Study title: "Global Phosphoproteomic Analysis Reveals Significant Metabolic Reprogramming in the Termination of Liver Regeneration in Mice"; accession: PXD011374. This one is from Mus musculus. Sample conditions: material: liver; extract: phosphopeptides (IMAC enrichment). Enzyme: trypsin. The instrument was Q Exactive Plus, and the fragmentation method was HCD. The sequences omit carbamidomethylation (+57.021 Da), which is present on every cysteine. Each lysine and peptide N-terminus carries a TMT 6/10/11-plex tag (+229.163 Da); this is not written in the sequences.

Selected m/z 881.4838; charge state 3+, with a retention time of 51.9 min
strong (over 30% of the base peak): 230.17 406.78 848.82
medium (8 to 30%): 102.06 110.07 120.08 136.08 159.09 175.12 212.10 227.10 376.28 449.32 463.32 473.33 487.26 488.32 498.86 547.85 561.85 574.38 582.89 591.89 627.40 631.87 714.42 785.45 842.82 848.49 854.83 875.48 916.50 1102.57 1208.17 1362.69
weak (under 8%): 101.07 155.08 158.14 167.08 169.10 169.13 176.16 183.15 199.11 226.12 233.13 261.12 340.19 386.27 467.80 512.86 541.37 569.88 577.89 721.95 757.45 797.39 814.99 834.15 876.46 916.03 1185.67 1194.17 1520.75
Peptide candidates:
#1 RKS[Phospho]LVGTPYWMAPELISR | 99%
PTMs: phosphorylation on S3 | Chemical formula: C112[13C]8H195N28[15N]2O32PS | Monoisotopic mass: 2641.4221 Da | Precursor mass error: +2.8 ppm | Cleavages seen: 9 of 17 | Observed mass: 2641.430 Da | Order taken from the database: K2-V5, G6-T7, P8-Y9, P13-E14, L15-S17
Fragment ions:
mz,ion
102.06,E immonium
136.08,Y immonium
159.09,W immonium
169.10,internal AP
175.12,y1
199.11,internal TP
227.10,internal PE
230.17,tag ion
233.13,internal PY-CO
261.12,internal PY
340.19,internal PEL
386.27,b1
406.78,b3-H3PO4(2+)
463.32,b4-H3PO4(2+)
488.32,y4
512.86,b5-H3PO4(2+)
541.37,b6-H3PO4(2+)
561.85,b5(2+)
591.89,b7-H3PO4(2+)
631.87,b7-H2O(2+)
714.42,y6
721.95,b9-H3PO4(2+)
785.45,y7
814.99,b10-H3PO4(2+)
848.82,p-H3PO4(3+)
875.48,p-H2O(3+)
916.03,b12-H3PO4(2+)
916.50,y8
1102.57,y9
1185.67,b17-H3PO4(2+)
1362.69,y11
1520.75,y13